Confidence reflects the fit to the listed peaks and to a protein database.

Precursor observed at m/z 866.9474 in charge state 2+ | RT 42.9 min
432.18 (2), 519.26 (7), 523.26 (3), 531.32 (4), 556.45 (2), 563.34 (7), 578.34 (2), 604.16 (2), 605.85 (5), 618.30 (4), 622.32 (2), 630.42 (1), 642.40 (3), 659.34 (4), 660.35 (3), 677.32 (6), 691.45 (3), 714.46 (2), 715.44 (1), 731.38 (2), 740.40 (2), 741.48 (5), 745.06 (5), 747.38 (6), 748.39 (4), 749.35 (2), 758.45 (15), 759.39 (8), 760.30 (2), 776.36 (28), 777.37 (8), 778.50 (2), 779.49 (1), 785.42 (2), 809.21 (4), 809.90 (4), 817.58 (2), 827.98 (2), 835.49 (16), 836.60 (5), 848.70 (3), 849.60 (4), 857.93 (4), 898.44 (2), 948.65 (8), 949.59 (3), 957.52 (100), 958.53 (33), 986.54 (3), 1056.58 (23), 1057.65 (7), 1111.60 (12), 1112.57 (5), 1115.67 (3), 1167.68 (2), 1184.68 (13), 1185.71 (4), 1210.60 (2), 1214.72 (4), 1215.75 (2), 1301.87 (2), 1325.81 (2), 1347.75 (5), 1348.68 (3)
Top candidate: VGGATYQVPIEVSQER
Confidence in the match: 99%
Formula: C75H121N21O26 | Mass error: +0.6 ppm | Observed mass: 1731.880 Da | Order taken from the database: V1-T5, P9-I10, S13-R16
Fragment assignments:
m/z 957.52: y8
m/z 958.53: y8 M+1
m/z 776.36: b8
m/z 1056.58: y9
m/z 758.45: b8-H2O
m/z 1184.68: y10
m/z 777.37: b8 M+1
m/z 1057.65: y9 M+1
m/z 519.26: y4
m/z 677.32: b7
m/z 747.38: y6
m/z 1347.75: y11
m/z 1214.72: b12
m/z 1185.71: y10 M+1
m/z 659.34: b7-H2O
m/z 857.93: p-H2O 2+
m/z 618.30: y5
m/z 531.32: b6-H2O
m/z 1115.67: b11
m/z 1348.68: y11 M+1
m/z 986.54: b10
m/z 1215.75: b12 M+1

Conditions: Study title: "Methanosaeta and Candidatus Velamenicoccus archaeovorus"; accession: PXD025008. Metaproteomics of a methanogenic limonene-degrading enrichment culture containing Methanosaeta and the Omnitrophica (OP3) epibiont Candidatus Velamenicoccus archaeovorus, to study its predatory metabolism. Two replicate cultures were split by differential centrifugation into three cell fractions (10kS cells, 100S aggregates, 100S cells), each separated by SDS-PAGE into 10 gel slices. Sample details: run type: fraction series; organism: Methanosaeta and Candidatus Velamenicoccus archaeovorus (enrichment culture); material: cells; medium: methanogenic medium with limonene as carbon source; extract: 10 000 S pellet (10kS cells); fraction: gel slice 01. The proteins had been digested by trypsin. MS2 spectra: CID, acquired on LTQ Orbitrap Velos. Fragments were measured at unit resolution, so match them within 0.5 m/z.